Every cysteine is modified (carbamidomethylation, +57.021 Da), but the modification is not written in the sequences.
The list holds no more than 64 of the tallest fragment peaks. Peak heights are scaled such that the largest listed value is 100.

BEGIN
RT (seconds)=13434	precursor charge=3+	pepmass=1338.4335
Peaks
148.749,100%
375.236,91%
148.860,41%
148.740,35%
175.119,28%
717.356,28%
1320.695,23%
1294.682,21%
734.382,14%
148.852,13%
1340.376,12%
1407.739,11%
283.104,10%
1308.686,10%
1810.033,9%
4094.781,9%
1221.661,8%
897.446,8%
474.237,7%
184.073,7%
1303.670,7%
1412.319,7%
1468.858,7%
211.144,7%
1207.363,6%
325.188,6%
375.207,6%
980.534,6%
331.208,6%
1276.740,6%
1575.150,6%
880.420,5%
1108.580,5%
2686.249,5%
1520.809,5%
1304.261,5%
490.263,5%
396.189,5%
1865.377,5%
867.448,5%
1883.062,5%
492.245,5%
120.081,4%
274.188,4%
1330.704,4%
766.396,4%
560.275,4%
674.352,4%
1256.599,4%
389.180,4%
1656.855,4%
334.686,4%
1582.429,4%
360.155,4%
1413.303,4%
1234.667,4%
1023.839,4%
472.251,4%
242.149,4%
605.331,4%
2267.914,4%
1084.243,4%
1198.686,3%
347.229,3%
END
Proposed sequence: NFPLVPSALIFHLALGASLGLYVVLWLQLTMFEAIR
Chance of being right: 0.90
Not ruled out: nothing close
PTMs: none
Elemental formula: C195H302N44O45S
Precursor mass error: +9.2 ppm
Intensity explained: 12%
Source protein: Dolichyl-diphosphooligosaccharide--protein glycosyltransferase subunit 2 (A0A8R2AKK8)
Taxon: Bombyx mori
Neutral mass: 4012.279 Da
Residues whose order the peaks leave open: N1-L4, V5-V24, M31-I35
Marked peaks: 120.08: immonium F; 175.12: y1; 472.25: b4; 766.40: y6; 867.45: y7; 980.53: y8; 1108.58: y9; 1221.66: y10; 1407.74: y11; 1520.81: y12

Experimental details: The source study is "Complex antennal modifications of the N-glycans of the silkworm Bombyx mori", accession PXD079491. The material is from Bombyx mori. Enzyme used for proteolysis: trypsin. Note that the data were acquired on Q Exactive HF with HCD fragmentation.